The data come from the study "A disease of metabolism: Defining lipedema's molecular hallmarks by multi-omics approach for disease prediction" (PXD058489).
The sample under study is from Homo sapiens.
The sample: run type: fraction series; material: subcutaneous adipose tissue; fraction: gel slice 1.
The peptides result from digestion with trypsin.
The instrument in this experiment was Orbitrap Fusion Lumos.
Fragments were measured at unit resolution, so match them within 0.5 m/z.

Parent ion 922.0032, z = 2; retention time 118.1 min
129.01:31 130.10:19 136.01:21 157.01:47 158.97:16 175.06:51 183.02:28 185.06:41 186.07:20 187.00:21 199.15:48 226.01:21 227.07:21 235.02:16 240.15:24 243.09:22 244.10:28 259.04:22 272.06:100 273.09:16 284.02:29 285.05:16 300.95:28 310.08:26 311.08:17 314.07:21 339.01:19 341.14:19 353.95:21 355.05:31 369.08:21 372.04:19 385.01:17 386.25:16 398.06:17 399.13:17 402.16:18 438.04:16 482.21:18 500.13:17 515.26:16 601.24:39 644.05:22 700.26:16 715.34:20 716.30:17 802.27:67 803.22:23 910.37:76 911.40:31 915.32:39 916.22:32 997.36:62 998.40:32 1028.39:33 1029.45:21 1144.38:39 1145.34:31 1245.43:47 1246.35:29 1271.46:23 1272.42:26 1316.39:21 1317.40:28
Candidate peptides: {"LLGN(deam)QATFSPIVTVEPR": "80%", "LLGNQ(deam)ATFSPIVTVEPR": "10%"}
The doubt is over which residue is modified.
From protein: Ankyrin-1 (ANK1, P16157)
Taxon: Homo sapiens
Fragment assignments under the best match: y2 at 272.06 | y8 at 910.37 | y9 at 997.36 | y1 at 175.06 | a2 at 199.15 | y11 at 1245.43 | y1-H2O at 157.01 | y5 at 601.24 | y10 at 1144.38 | b9-H2O at 915.32 | y9 isotope at 998.40 | y10 isotope at 1145.34 | y8 isotope at 911.40 | y11 isotope at 1246.35 | b3 at 284.02 | y12 at 1316.39 | y4-H2O at 482.21 | y4 at 500.13 | y6 at 700.26